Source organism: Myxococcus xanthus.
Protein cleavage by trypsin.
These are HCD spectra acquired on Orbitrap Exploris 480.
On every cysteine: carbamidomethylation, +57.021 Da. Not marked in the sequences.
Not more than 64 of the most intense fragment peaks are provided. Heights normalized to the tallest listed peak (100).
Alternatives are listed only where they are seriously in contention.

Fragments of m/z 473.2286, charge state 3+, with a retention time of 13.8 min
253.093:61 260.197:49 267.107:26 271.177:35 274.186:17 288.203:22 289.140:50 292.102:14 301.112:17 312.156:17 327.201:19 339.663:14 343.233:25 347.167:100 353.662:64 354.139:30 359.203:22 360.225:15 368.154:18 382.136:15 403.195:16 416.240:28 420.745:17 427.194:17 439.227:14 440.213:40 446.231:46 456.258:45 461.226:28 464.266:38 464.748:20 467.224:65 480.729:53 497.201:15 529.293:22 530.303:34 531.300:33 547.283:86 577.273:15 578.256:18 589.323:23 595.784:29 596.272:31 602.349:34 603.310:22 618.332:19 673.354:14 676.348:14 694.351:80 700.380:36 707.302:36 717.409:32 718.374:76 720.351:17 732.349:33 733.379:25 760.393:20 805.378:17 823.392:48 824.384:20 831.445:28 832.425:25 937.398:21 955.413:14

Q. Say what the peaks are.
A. y(3)+ = 347.17, y(4)+ = 446.23, y(5)+ = 547.28, y(6)+ = 694.35, y(7)+ = 823.39, y(8)++ = 480.73, y(10)++ = 595.78, y(6)-H2O+ = 676.35, y(7)-H2O+ = 805.38, y(7)-H2O++ = 403.20, b(3)-NH3+ = 312.16, b(4)-H2O+ = 440.21, b(5)-H2O+ = 577.27, b(5)-NH3+ = 578.26, b(5)-H2O++ = 289.14, b(6)-NH3+ = 707.30, b(6)-H2O++ = 353.66, b(7)-H2O++ = 427.19, b(8)-NH3+ = 955.41, prec-H2O+++ = 467.22, int. EH = 267.11, int. TEH = 368.15, int. TEHE = 497.20

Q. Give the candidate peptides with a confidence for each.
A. {"QVTEHEFTVDGR": 0.99}

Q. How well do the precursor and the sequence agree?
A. The m/z should be 473.2284 in theory, so the error is +0.4 ppm.

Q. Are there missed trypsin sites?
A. None were missed.

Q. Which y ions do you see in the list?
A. y3, y4, y5, y6, y7, y8 and y10.